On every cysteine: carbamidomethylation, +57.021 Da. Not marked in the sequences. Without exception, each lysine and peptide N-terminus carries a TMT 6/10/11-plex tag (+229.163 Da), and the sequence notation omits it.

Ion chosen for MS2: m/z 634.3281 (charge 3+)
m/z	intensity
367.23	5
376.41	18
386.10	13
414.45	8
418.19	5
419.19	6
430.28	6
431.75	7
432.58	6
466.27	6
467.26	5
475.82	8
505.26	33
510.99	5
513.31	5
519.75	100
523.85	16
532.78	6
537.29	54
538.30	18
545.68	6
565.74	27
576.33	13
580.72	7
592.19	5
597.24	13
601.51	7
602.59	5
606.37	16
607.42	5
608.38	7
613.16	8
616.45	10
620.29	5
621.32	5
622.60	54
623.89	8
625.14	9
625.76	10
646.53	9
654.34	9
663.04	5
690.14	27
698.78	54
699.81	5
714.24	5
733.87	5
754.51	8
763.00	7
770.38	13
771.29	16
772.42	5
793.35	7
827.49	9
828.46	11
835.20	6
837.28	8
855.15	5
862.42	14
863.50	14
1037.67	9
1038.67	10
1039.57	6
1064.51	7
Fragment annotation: 376.41 = y1, 505.26 = y2, 576.33 = y3, 837.28 = y5, 475.82 = y6++, 793.35 = b5, 1064.51 = b8, 532.78 = b8++, 606.37 = b9++, 698.78 = b11++, 523.85 = b8-H2O++, 597.24 = b9-H2O++, 654.34 = b10-H2O++, 418.19 = a2, 690.14 = y4 or b11-H2O++
First choice: DTAEFGTLM[Oxidation]NAEK
Confidence in the match: very high, 99%
Modifications: oxidation on M9; Molecular formula: C76[13C]8H135N17[15N]2O28S; Calculated mass: 1899.9654 Da; Error: -1.5 ppm; Intensity explained: 29%; Cleavages seen: 7 of 12; Taxon: Paratrimastix pyriformis; Order not fixed by the main ion series: D1-F5, G6-T7

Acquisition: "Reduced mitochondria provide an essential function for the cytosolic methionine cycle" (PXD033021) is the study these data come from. The analysed material came from Paratrimastix pyriformis. Recorded for this sample: material: cells; tmt channels: differential centrifugation subcellular fractions (LOPIT). Protein cleavage by trypsin. Fragmentation: CID; instrument: Orbitrap Fusion. Fragment tolerance: 0.5 m/z.